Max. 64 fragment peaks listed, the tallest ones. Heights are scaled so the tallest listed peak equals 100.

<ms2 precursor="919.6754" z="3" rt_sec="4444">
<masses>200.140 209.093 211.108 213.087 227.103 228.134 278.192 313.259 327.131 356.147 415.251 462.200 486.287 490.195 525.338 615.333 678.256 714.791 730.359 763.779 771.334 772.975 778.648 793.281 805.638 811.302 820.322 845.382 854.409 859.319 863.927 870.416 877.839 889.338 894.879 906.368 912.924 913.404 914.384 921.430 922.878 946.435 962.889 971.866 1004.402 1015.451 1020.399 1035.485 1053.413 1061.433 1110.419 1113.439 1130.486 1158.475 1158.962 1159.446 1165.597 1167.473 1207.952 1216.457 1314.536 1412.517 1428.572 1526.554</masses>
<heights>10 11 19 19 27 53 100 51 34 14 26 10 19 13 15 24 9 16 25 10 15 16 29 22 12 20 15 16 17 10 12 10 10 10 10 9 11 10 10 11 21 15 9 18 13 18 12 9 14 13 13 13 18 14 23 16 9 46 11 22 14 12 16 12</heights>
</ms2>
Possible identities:
* INPDNYGMDLNS(ph)DDS(ph)TDDEAHPR(+6) (confidence 95%)
Calculated monoisotopic mass: 2756.0042 Da
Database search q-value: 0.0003
Protein: Inner centromere protein (INCENP, Q9NQS7)
Precursor neutral mass: 2756.004 Da
Stretches of unproven order: I1-N2, P3-D9, L10-D14, P22-R23
Fragment ions:
a2 200.140
b2-NH3 211.108
internal-PD 213.087
b2 228.134
y2 278.192
internal-NPD 327.131
y3 415.251
y4 486.287
internal-PDNY 490.195
y5 615.333
internal-PDNYGM 678.256
y6 730.359
y13-H3PO4++ 763.779
y14-H3PO4++ 820.322
y7 845.382
y15-H3PO4++ 877.839
y8 946.435
y17-H3PO4++ 971.866
y9-H3PO4 1015.451
b9 1020.399
y18-H3PO4++ 1053.413
y19-H3PO4++ 1110.419
y9 1113.439
y10-H3PO4 1130.486
y21-H3PO4++ 1216.457
y12-H3PO4 1412.517
y13-H3PO4 1526.554

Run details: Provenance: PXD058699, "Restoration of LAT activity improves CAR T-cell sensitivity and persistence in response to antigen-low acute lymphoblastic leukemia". The sample originates from Homo sapiens. Proteins were digested with trypsin. Precursors were fragmented using HCD; instrument: Q Exactive HF-X.